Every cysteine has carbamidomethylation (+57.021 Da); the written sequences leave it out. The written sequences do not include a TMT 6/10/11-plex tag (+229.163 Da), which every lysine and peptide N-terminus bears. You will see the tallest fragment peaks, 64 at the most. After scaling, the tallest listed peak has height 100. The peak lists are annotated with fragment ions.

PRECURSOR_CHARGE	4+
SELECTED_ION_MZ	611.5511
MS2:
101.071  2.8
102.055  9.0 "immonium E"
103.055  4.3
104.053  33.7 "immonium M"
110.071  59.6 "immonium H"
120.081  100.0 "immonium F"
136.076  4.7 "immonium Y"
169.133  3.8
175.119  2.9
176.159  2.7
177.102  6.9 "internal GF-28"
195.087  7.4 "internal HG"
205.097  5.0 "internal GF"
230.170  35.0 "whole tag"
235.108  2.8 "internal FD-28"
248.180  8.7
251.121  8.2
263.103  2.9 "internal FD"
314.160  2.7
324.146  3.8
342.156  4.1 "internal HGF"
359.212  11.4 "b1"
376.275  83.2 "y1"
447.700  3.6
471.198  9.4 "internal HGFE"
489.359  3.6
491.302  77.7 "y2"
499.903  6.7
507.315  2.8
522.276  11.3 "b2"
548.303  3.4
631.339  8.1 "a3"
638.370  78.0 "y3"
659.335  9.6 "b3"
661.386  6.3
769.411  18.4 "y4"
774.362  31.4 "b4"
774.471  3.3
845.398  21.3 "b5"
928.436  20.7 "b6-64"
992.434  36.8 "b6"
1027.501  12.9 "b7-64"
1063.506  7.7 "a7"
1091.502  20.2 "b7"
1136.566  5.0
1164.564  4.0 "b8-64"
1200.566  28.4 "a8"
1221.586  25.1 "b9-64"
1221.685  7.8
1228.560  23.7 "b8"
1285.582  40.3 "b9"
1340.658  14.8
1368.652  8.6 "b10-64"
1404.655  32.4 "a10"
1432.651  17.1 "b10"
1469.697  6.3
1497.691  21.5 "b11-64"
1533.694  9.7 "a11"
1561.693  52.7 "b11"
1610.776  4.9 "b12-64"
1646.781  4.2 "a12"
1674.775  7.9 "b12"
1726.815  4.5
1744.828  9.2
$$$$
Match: EYHDAM(ox)VHGFELMFDK
Reliability: highly likely, 85%
Other possibilities: EYHDSMVHGFELMFDK (less likely, 15%)
Modified residues: oxidation on M6 | Formula: C105[13C]8H165N23[15N]2O31S2 | Calculated mass: 2442.1754 Da | Bonds covered: 15 of 15 | Order not fixed by the main ion series: none

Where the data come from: Sample organism: Staphylococcus aureus. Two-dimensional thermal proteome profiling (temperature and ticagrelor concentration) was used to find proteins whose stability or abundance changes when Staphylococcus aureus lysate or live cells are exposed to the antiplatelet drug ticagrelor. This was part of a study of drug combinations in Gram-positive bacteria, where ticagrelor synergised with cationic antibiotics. Experimental condition: tmt mix: ticagrelor doses and temperatures (2D thermal proteome profiling). Enzyme used for proteolysis: trypsin. The experiment used Q Exactive as its mass spectrometer.